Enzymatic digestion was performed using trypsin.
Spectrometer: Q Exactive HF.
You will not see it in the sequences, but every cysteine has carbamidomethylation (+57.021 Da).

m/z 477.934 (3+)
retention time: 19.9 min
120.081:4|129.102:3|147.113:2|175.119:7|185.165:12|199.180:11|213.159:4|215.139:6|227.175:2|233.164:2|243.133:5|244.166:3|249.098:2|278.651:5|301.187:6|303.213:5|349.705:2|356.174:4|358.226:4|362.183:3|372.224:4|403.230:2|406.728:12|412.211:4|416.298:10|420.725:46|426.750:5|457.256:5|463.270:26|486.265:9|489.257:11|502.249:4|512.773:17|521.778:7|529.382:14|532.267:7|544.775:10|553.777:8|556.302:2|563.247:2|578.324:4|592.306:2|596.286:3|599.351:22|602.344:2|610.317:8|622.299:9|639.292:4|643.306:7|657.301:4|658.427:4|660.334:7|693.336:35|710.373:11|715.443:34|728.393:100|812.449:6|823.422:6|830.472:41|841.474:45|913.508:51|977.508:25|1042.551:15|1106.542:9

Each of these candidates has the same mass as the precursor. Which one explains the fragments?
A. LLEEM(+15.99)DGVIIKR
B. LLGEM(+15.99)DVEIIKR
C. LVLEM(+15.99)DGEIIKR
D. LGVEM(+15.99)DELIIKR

Option C.

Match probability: 99%
Interpreted peaks: 175.119 (y1 +R) | 303.213 (y2 +K) | 416.298 (y3 +I) | 529.382 (y4 +I) | 658.427 (y5 +E) | 715.443 (y6 +G) | 358.226 (y6^2) | 830.472 (y7 +D) | 977.508 (y8 +M(+15.99)) | 489.257 (y8^2) | 1106.542 (y9 +E) | 553.777 (y9^2) | 610.317 (y10^2 +L) | 213.159 (b2 +LV) | 913.508 (y8-CH4SO) | 457.256 (y8-CH4SO^2) | 1042.551 (y9-CH4SO) | 521.778 (y9-CH4SO^2) | 544.775 (y9-H2O^2) | 578.324 (y10-CH4SO^2) | 710.373 (b7-CH4SO) | 185.165 (a2)
Apparently also in the isolation window: LLELNAGPK (2+, m/z 477.78): 147.113 (y1) | 227.175 (b2) | 244.166 (y2) | 301.187 (y3) | 372.224 (y4) | 486.265 (y5) | 599.351 (y6) | 728.393 (y7) | 841.474 (y8)